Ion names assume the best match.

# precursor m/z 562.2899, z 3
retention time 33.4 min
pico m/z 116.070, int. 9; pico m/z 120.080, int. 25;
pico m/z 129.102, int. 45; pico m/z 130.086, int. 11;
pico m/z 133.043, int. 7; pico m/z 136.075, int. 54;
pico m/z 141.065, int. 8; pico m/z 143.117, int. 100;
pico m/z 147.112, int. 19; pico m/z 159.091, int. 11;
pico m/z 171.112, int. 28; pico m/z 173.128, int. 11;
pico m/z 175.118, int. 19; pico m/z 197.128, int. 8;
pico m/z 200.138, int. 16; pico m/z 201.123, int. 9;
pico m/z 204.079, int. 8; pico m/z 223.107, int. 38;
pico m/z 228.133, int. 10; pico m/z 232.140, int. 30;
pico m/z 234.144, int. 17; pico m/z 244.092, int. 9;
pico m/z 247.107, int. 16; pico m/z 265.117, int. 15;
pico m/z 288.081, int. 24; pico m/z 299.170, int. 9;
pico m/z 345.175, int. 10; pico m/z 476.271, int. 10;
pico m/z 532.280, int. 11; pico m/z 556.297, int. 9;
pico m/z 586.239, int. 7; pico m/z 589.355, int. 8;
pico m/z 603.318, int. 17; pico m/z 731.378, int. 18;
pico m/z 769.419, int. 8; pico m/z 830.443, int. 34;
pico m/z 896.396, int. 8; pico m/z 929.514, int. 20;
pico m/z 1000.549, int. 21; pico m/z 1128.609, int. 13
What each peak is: 175.118 y1 +R; 232.140 y2 +G; 532.280 y5 +GKD; 603.318 y6 +A; 731.378 y7 +Q; 830.443 y8 +V; 929.514 y9 +V; 1000.549 y10 +A; 1128.609 y11 +Q; 171.112 b2 +AV; 143.117 a2; 200.138 int. VQ-CO; 228.133 int. VQ; 288.081 int. DDG; 299.170 int. VQA
Peptide call: AVDDGVQAVVQAGKDGR, 0.99
Calculated mass: 1683.8540 Da
Bonds covered: 10 of 16
Organism: Phaeodactylum tricornutum
Residues whose order the peaks leave open: A1-V2, D3-V6, G13-D15

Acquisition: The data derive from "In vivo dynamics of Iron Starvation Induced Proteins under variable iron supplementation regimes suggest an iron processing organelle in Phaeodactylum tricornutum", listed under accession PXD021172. The sample under study is from Phaeodactylum tricornutum. Sample details: material: cells. Enzyme used for proteolysis: trypsin. These spectra were measured on Q Exactive Plus.